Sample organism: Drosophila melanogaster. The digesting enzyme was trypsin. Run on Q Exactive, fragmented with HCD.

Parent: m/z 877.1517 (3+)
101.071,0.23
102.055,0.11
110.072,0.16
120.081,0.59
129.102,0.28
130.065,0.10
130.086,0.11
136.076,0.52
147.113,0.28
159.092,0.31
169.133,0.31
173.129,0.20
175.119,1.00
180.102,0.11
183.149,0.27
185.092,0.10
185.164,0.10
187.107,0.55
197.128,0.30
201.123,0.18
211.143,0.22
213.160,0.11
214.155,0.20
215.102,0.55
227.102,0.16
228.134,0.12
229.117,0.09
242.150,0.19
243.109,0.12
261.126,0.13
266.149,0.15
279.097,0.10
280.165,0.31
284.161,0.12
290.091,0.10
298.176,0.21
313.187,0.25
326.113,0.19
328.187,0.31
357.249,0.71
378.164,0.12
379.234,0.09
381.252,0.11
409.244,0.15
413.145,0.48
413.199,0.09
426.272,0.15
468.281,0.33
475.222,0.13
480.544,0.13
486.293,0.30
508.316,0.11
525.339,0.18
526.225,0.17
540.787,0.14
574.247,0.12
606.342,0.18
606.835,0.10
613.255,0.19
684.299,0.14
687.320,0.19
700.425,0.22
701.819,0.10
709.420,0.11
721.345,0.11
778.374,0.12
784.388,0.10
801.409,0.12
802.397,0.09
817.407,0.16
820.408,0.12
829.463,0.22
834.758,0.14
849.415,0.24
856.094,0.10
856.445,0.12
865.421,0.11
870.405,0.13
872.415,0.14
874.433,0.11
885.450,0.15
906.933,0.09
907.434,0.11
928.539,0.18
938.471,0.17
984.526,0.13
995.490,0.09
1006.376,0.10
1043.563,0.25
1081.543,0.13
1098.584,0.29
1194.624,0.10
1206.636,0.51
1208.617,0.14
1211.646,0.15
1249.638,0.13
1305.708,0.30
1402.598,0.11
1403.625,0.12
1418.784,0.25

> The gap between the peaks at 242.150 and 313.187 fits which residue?
The spacing comes out at 71.037. That corresponds to alanine (A), residue mass 71.037.

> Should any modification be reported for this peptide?
No modifications to list.

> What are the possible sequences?
QLALVTTEQNILVYDVETLEPIK
Est. probability: 99%

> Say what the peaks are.
357.249 -> y(3); 136.076 -> immonium Y; 1206.636 -> y(10); 468.281 -> y(4)-H2O; 486.293 -> y(4); 1305.708 -> y(11); 1098.584 -> b(10); 129.102 -> y(1)-H2O; 147.113 -> y(1); 1043.563 -> y(9); 313.187 -> b(3); 1418.784 -> y(12); 101.071 -> a(1); 700.425 -> y(6); 829.463 -> y(7); 214.155 -> a(2); 242.150 -> b(2); 525.339 -> b(5); 928.539 -> y(8); 1211.646 -> b(11); 426.272 -> b(4); 409.244 -> b(4)-NH3; 1081.543 -> b(10)-NH3; 984.526 -> b(9); 378.164 -> int. VYD; 102.055 -> immonium E; 508.316 -> b(5)-NH3; 709.420 -> b(7)-H2O; 130.086 -> y(1)-NH3; 1194.624 -> b(11)-NH3